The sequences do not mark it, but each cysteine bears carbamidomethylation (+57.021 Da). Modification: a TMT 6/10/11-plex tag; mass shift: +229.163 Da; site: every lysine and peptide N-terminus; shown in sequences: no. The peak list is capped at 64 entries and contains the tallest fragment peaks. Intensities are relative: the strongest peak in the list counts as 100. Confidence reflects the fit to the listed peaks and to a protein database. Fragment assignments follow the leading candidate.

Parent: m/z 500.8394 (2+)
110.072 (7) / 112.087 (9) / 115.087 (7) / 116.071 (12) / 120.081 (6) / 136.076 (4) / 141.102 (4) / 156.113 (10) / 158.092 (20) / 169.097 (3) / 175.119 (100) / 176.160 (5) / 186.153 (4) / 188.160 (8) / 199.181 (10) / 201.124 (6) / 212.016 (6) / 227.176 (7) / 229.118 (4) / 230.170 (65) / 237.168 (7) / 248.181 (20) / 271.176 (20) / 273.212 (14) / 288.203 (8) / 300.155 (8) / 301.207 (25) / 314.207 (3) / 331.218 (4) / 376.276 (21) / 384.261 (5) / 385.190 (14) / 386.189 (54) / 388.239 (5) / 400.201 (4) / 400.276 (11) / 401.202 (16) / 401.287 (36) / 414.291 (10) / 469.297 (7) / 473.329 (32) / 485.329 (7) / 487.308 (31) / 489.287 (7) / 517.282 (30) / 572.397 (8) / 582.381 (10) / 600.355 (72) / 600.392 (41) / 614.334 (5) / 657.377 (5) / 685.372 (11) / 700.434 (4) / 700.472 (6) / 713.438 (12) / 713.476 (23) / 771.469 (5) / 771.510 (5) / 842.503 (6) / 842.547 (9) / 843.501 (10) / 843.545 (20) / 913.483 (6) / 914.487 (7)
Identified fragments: 175.119 [y1], 288.203 [y2], 401.287 [y3], 700.472 [y6], 301.207 [b1], 400.276 [b2], 487.308 [b3], 600.392 [b4], 713.476 [b5], 158.092 [y1-17], 271.176 [y2-17], 384.261 [y3-17], 469.297 [b3-18], 582.381 [b4-18], 273.212 [a1], 572.397 [a4], 314.207 [internal SLL], 112.087 [immonium R-17], 230.170 [cleaved tag]
Best hit: AVSLLIR
Assignment confidence: firm
Elemental formula: C43[13C]4H86N11[15N]O11
Calculated monoisotopic mass: 999.6644 Da
Matched intensity: 46%
Cleavages seen: 6 of 6
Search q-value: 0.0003
Stretches of unproven order: none
Probably mixed in: ALADIIR (2+), giving 414.291 [b2], 485.329 [b3], 600.355 [b4], 700.434 [y6], 713.438 [b5]

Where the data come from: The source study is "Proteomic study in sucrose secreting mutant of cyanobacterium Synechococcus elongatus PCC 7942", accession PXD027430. The sample under study is from Synechococcus elongatus PCC 7942 = FACHB-805. Sample conditions: strain: PCC 7942. Protein digestion was performed with trypsin. The instrument used was Q Exactive HF.